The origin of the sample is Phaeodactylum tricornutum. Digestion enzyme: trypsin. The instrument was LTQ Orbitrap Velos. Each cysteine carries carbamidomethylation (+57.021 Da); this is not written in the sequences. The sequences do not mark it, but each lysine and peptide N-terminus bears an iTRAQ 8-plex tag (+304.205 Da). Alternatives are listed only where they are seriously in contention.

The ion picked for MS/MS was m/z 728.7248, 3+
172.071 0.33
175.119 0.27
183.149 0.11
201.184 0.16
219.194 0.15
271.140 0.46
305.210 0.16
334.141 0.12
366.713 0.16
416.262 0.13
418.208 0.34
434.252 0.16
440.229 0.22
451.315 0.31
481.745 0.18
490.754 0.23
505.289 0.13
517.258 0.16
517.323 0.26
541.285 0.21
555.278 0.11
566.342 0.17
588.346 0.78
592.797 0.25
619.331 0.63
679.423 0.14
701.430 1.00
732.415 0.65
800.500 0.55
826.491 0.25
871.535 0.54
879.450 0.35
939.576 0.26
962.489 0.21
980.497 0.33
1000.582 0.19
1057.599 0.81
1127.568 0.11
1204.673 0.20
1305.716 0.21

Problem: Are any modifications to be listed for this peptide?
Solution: Yes, record deamidation on Q1 and oxidation on M5.

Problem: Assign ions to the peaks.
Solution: y_1 +R (175.12), y_3 +IQ (416.26), y_5 +AT (588.35), y_6 +L (701.43), y_7 +V (800.50), y_8 +A (871.54), y_9 +E (1000.58), y_10 +G (1057.60), y_11 +F (1204.67), y_12 +T (1305.72), b_1 +Q(deam) (434.25), b_2 +A (505.29), b_3 +N (619.33), b_4 +L (732.42), b_5 +M(ox) (879.45), b_6 +T (980.50), b_7 +F (1127.57), b_6-H2O (962.49), internal FGE (334.14), cleaved tag (305.21)

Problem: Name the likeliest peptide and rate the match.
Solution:
1. Q(deam)ANLM(ox)TFGEAVLATIQR: secure

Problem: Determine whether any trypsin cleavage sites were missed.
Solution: Zero.

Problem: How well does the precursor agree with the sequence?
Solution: m/z calculated: 728.7260. Resulting error: -1.7 ppm.